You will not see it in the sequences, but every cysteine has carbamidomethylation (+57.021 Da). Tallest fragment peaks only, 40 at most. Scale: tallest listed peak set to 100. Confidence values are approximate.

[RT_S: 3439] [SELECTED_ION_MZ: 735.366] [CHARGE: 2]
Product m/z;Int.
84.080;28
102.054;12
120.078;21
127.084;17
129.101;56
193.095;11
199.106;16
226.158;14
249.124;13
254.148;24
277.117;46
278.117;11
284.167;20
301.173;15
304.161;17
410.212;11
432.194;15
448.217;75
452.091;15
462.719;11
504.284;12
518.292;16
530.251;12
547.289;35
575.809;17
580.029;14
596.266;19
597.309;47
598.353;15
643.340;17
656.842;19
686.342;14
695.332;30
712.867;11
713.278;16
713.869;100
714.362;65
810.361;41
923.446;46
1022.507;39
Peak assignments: y2+ (304.161); y4+ (596.266); y5+ (695.332); y6+ (810.361); y7+ (923.446); y8+ (1022.507); y9++ (597.309); b2+ (277.117); b3+ (448.217); b4+ (547.289); b5-NH3+ (643.340); a2+ (249.124); imm(E) (102.054); imm(F) (120.078)
Candidate: FEK[Carbamyl]VLDVYEER
Confidence in the match: fairly confident
Modified residues: carbamylation on K3
Formula: C66H100N16O22
Calculated mass: 1468.7198 Da
Matched intensity: 44%
Neutral mass: 1468.717 Da
Residues the ladder does not order: F1-E2, Y8-E9, E10-R11

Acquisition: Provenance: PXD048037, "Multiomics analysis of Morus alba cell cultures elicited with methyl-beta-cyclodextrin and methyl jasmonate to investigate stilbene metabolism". The material is from Morus alba. Sample details: material: suspension culture cells; extract: total protein, phenol extraction, tryptic digest. Protein digestion was performed with trypsin. Spectra from 6550 iFunnel Q-TOF LC/MS, fragmentation method CID.